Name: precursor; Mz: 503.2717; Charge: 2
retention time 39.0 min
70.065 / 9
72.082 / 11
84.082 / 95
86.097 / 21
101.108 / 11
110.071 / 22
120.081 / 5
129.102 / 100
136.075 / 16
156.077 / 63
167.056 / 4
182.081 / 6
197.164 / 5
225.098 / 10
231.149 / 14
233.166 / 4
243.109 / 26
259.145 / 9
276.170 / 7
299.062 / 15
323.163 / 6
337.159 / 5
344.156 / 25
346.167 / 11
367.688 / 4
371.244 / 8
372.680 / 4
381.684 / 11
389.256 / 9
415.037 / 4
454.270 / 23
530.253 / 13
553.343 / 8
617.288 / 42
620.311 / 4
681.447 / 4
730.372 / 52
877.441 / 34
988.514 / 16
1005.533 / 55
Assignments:
84.08	imm(K-NH3)
156.08	y1
1005.53	precursor
730.37	y7
617.29	y6
877.44	y8
243.11	y2
344.16	y3
110.07	imm(H)
86.10	imm(L/I)
530.25	y5
101.11	a1
72.08	imm(V)
225.10	y2-H2O
389.26	b3
259.15	b2-NH3
371.24	b3-H2O
276.17	b2
120.08	imm(F)
Peptide candidates:
* KFISSVTSH (99%)
Chemical formula: C45H72N12O14; Theoretical neutral mass: 1004.5291 Da; Precursor mass error: -0.2 ppm; Backbone bonds with an ion: 7 of 8; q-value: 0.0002; Order taken from the database: S5-V6

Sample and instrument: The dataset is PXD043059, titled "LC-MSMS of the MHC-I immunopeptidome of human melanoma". The sample originates from Homo sapiens. Recorded for this sample: extract: MHC class I immunoprecipitated peptides. These are peptides measured without any protease digest. Acquisition was done on orbitrap.